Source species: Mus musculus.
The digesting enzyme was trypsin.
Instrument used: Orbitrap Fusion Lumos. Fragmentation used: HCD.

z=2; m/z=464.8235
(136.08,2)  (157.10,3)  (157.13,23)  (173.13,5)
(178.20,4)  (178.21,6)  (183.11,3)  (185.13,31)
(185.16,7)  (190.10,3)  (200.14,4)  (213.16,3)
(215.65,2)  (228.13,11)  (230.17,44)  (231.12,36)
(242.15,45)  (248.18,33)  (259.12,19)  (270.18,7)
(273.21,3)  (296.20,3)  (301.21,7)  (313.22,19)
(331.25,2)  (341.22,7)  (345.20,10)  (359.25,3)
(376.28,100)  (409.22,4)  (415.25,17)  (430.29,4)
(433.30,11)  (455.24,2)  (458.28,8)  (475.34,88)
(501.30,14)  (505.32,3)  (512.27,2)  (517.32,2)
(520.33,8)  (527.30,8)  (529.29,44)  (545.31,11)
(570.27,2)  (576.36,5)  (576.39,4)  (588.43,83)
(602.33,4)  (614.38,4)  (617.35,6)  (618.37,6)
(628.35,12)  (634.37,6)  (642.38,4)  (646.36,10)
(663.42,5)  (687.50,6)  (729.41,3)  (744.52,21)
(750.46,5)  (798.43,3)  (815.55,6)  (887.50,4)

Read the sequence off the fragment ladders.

Precursor record: m/z 464.8235 | charge 2+ | neutral mass 927.632 Da.

y ions read from the C-terminal end; the starting point is water plus a proton (19.018):
y1 376.28: +357.26 = K(+229.16)
y2 475.34: +99.06 = V
y3 588.43: +113.09 = L/I
y4 687.50: +99.07 = V
y5 744.52: +57.02 = G
y6 815.55: +71.03 = A
From the last y ion to the whole peptide (MH+): 113.09 = L/I

In the b series, reading runs from the N-terminus and begins at a proton (1.007):
b2 185.13: +184.12 = a gap, perhaps A + L/I
b3 242.15: +57.02 = G
b4 341.22: +99.07 = V
MH+ minus water minus the last b ion: 569.41 = a gap of unknown composition

The peptide comes out as LAGVLVK[TMT6plex], calculated mass 927.632 Da. The masses do not tell L from I, so that choice is not read from the ladders.

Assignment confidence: 98%
Annotated peaks:
GV internal	157.10
a2	157.13
b2	185.13
VL-CO internal	185.16
VL internal	213.16
AGV internal	228.13
whole tag	230.17
b3	242.15
GVL internal	270.18
a4	313.22
b4	341.22
y1-NH3	359.25
y1	376.28
y2	475.34
y3	588.43
y4	687.50
y5	744.52
y6	815.55